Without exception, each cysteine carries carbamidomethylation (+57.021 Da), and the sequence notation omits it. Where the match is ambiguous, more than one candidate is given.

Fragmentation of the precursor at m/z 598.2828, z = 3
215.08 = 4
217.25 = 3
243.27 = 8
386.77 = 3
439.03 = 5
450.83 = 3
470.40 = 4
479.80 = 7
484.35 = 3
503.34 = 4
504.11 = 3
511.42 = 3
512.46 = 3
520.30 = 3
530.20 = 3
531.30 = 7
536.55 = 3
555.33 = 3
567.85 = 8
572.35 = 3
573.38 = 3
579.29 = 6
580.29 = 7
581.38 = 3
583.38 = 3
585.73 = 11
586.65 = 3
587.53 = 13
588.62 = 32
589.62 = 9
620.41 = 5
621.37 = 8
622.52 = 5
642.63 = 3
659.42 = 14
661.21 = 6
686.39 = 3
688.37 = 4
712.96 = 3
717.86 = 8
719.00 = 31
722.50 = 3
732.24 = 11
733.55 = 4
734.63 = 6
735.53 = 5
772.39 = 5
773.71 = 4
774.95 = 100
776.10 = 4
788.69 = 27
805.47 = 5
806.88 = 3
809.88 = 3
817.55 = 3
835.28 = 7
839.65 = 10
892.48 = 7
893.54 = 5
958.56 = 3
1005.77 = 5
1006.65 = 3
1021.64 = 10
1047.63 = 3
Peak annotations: none
Candidate: not identified
Observed mass: 1791.827 Da

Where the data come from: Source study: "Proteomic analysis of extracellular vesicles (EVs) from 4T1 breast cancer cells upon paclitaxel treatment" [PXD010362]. The analysed material came from Mus musculus. EVs isolated from conditioned EV-depleted medium by sequential ultracentrifugation; 17 µg protein digested in solution, StageTip desalted; nano-RP LC (Ultimate 3000) coupled to LTQ Orbitrap Elite, LC-MS/MS. The sample: strain: 4T1; material: extracellular vesicles; treatment: paclitaxel; time: 72 h; medium: EV-depleted medium with 5% FBS. The measurements were made on LTQ Orbitrap Elite. MS2 resolution: low (0.5 m/z tolerance).